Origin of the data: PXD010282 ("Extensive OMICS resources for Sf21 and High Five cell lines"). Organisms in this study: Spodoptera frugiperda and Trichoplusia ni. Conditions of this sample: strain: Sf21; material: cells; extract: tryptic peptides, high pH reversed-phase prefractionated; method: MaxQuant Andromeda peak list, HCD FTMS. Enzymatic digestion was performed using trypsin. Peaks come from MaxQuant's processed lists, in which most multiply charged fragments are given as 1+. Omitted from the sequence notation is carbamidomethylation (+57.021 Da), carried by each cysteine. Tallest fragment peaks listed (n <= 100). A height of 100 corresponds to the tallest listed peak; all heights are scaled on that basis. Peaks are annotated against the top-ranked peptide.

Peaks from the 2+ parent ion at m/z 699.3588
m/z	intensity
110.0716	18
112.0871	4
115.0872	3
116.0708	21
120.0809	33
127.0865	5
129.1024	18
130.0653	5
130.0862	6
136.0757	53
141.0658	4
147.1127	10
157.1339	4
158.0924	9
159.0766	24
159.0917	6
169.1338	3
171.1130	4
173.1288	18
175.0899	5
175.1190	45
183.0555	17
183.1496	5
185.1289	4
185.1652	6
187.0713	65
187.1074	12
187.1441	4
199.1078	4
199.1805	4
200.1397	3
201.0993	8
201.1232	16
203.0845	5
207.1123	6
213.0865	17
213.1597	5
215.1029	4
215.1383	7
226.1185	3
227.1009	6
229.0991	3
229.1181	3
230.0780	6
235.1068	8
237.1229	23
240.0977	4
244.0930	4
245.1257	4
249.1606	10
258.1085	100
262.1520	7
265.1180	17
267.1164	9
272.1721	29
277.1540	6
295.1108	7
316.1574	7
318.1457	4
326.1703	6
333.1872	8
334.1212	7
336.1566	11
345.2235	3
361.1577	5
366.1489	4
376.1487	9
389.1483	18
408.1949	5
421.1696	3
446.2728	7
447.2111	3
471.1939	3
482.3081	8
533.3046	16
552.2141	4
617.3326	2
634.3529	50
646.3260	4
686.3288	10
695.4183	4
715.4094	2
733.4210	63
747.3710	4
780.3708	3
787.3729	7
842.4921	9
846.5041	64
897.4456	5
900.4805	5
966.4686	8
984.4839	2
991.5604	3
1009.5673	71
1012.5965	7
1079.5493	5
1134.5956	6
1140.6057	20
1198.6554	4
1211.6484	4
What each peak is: {"immonium R-NH3": 112.0871, "immonium Y": 136.0757, "int. LA-CO": 157.1339, "y1-NH3": 158.0924, "a2": 159.0766, "int. VT-CO": 173.1288, "int. AM-CO": 175.0899, "y1": 175.1190, "int. LA": 185.1289, "int. LV-CO": 185.1652, "b2": 187.0713, "int. VT": 201.1232, "int. AM": 203.0845, "int. LV": 213.1597, "b3-H2O": 240.0977, "y2-NH3": 245.1257, "int. YL-CO": 249.1606, "b3": 258.1085, "y2": 262.1520, "int. MY-CO": 267.1164, "int. YL": 277.1540, "int. MY": 295.1108, "y3": 333.1872, "int. AMY": 366.1489, "b4": 389.1483, "int. MYL": 408.1949, "y4": 446.2728, "y5": 533.3046, "b5": 552.2141, "y6": 634.3529, "y7-H2O": 715.4094, "y7": 733.4210, "y8": 846.5041, "y9-H2O": 991.5604, "y9": 1009.5673, "y10": 1140.6057, "y11": 1211.6484}
ID: DAAMYLVTSLASR
Estimated confidence: confident
Molecular formula: C60H100N16O20S | Calculated monoisotopic mass: 1396.7021 Da | Mass error: +0.7 ppm | Intensity explained: 61% | Observed mass: 1396.703 Da